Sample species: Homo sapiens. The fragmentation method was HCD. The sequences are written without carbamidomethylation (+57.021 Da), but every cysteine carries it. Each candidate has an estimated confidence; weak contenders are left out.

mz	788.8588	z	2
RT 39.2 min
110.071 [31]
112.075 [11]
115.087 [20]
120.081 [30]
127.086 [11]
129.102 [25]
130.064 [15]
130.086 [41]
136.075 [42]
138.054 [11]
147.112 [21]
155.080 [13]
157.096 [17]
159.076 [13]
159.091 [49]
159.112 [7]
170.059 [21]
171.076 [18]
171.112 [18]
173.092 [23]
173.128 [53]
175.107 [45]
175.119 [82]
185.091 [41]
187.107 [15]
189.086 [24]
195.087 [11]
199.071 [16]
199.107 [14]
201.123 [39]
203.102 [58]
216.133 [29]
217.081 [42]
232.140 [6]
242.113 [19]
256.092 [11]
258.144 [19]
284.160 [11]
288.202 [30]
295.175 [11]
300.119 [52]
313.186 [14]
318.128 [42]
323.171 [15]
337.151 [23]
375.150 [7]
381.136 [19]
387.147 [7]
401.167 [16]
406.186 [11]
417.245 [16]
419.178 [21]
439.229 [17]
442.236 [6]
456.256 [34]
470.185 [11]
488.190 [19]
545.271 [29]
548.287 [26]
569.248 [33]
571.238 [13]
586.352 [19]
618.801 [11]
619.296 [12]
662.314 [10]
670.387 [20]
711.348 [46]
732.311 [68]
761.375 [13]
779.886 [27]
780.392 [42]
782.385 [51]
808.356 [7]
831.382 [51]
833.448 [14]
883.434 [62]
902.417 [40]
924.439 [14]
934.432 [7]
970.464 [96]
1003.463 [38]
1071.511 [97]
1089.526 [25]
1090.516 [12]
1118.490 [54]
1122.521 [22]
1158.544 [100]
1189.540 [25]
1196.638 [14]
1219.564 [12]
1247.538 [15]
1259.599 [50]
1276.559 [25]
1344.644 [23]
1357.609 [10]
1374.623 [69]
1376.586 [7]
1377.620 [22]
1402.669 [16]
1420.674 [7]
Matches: {"TTDTSTSTAYMELR": 0.99}
Matched intensity: 39%; Cleavages seen: 12 of 13; Protein: Immunoglobulin heavy variable 1-18 (IGHV1-18, A0A0C4DH31); Taxon: Homo sapiens; Measured neutral mass: 1575.703 Da; Residues whose order the peaks leave open: none
Interpreted peaks: 1158.544 -> y10 | 1071.511 -> y9 | 970.464 -> y8 | 175.119 -> y1 | 1374.623 -> y12 | 883.434 -> y7 | 203.102 -> b2 | 300.119 -> b3-H2O | 782.385 -> y6 | 1259.599 -> y11 | 711.348 -> y5 | 175.107 -> a2 | 318.128 -> b3 | 136.075 -> imm Y | 185.091 -> b2-H2O | 288.202 -> y2 | 548.287 -> y4 | 419.178 -> b4 | 417.245 -> y3 | 401.167 -> b4-H2O